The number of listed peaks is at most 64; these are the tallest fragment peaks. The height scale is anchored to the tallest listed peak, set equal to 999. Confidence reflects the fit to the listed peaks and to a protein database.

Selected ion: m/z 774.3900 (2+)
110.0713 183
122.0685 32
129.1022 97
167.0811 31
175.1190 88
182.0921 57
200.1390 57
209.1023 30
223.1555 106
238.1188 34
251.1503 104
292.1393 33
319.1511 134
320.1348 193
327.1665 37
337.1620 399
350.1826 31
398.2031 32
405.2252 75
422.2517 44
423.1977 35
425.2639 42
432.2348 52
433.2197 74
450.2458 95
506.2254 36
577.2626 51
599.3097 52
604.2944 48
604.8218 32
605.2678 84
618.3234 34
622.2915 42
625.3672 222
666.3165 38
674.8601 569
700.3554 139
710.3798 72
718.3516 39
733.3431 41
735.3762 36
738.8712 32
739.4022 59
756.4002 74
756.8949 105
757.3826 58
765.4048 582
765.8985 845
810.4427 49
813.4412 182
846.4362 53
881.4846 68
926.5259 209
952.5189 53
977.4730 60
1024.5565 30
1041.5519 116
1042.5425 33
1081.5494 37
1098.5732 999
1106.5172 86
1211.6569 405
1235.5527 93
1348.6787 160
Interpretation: AKLEEMLDEAKDR
How sure: 90%
PTMs: none; Intensity explained: 7%; Protein match: Uncharacterized protein (Amuc_0513, B2UNY1); Location: 274-286; Observed mass: 1546.765 Da
Assignments: 1235.5527 [y10], 175.1190 [y1], 1106.5172 [y9], 977.4730 [y8], 200.1390 [b2], 846.4362 [y7], 733.3431 [y6], 666.3165 [y11-NH3^2+], 618.3234 [y5], 738.8712 [y12^2+]

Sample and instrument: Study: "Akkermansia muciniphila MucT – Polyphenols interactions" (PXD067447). The sample material stems from Akkermansia muciniphila ATCC BAA-835. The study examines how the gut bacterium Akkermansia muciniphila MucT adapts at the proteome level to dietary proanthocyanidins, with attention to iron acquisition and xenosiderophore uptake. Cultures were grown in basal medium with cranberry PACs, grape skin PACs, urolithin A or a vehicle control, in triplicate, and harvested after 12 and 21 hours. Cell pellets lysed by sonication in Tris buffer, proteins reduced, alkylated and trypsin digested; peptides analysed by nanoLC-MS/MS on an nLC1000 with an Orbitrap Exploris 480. Sample details: strain: MucT (ATCC BAA-835); material: cells; medium: basal medium; treatment: vehicle control; time: 12 h. Protein digestion was performed with trypsin. The mass spectrometer used was Orbitrap Exploris 480, with HCD as the fragmentation method.